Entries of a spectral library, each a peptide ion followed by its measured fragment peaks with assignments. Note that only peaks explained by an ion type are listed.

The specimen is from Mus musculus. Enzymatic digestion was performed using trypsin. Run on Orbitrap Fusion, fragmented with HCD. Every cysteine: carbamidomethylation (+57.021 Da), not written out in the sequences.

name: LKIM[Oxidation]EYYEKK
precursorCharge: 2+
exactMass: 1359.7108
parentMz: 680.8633
mz: [129.102,1055.537,242.187,942.454,275.208,1006.460,147.112,130.086,1119.536,624.318,136.075,355.274,859.413,386.237,456.174,440.149,567.322,553.232,1022.517,794.415,438.311,648.869,592.318]
ab: [100,18,18,15,13,11,11,10,9,9,7,7,7,5,4,4,4,4,3,3,3,3,3]
ion: ["y1-H2O","y8-CH4SO","b2","y7-CH4SO","y2","y7","y1","y1-NH3","y8","y9^2+","imm. Y","b3","y6","y3-H2O","internal EYY","internal M[Oxidation]EY","y4","internal IM[Oxidation]EY","b8-CH4SO","b6","b4-CH4SO","prec-CH4SO^2+","y9-CH4SO^2+"]
Posterior probability: 99%

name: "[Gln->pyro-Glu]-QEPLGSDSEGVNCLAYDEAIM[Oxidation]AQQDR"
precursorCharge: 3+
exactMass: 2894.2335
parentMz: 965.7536
mz: [338.136,183.149,617.302,764.336,700.341,948.446,470.223,175.119,1192.525,813.423,1362.631,1291.594,546.265,877.422,1013.508,213.087,1355.587,1128.535,1426.621,418.208,884.461,1077.504,451.217,211.144,423.226,508.241,275.082,268.166,290.147,1059.500,1338.580,388.165,355.196,245.078,595.267,279.100,316.117,1337.598]
ab: [100,80,70,67,59,53,53,51,43,42,41,41,41,40,39,38,38,35,35,35,34,33,30,27,27,25,23,22,21,21,18,18,16,16,16,15,14,14]
ion: ["b3","internal PL-CO","y5","y6","y6-CH4SO","y8","internal PLGSD","y1","y10","y7-CH4SO","y12-CH4SO","y11-CH4SO","y4","y7","y9-CH4SO","a2","y11","y10-CH4SO","y12","y3","y8-CH4SO","y9","b4","internal PL","a4","b5","internal NC","internal PLG","y2","y9-H2O","y11-NH3","internal NCL","internal PLGS","internal DE","b6","internal YD","internal DEA","y11-H2O"]
Posterior probability: 99%

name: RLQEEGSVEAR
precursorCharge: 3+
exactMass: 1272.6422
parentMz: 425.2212
mz: [175.119,375.201,246.157,527.294,398.252,618.321,499.299,270.193,474.266,158.092,561.302,357.192,713.357,370.258,229.125,656.343,510.266,782.384,747.368,242.198]
ab: [100,97,96,79,69,67,63,56,39,26,26,24,22,19,19,15,15,15,14,14]
ion: ["y1","y3","y2","b4","b3","y6","a4","b2","y4","y1-NH3","y5","y3-H2O","b6","a3","y4-NH3^2+","b5","b4-NH3","b7-H2O","y7","a2"]
Posterior probability: 99%

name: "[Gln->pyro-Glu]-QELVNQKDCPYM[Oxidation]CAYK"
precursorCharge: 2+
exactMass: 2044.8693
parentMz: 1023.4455
mz: [354.168,453.232,310.176,884.394,1159.458,425.237,541.246,948.395,326.169,1223.462,695.336,381.213]
ab: [100,51,48,48,46,43,41,34,26,21,18,16]
ion: ["b3","b4","y2","y7-CH4SO","y9-CH4SO","a4","y4","y7","a3","y9","b6","y3"]
Posterior probability: 99%

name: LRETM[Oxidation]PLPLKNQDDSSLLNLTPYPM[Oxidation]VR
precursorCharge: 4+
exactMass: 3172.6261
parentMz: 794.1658
mz: [778.392,714.394,857.453,647.320,518.275,815.439,879.439,912.452,454.278,233.128,978.001,1091.553,228.134,829.460,500.278,1067.594,1042.563,429.233,969.481,389.698,921.462,681.337,324.162,372.691,1106.583,175.117,437.248,261.124,968.991,992.515,583.319,440.226,776.915,1034.539,617.338,200.139,1025.541]
ab: [100,90,46,38,28,23,21,19,14,14,13,12,11,10,10,10,10,9,9,8,8,8,8,7,7,7,6,6,5,5,5,5,5,5,5,5,5]
ion: ["y6","y6-CH4SO","b7","b5","y4","y7-CH4SO","y7","b16-H2O^2+","y4-CH4SO","internal PY-CO","b17^2+","b19^2+","internal LN","a7","b4","b9","y9-CH4SO","b7^2+","b17-NH3^2+","y6^2+","b16^2+","y5","b5^2+","b6^2+","y9","y1","b11^3+","internal PY","b17-H2O^2+","y8","b5-CH4SO","y7^2+","b13^2+","b18^2+","y5-CH4SO","internal LN-CO","b18-H2O^2+"]
Posterior probability: 99%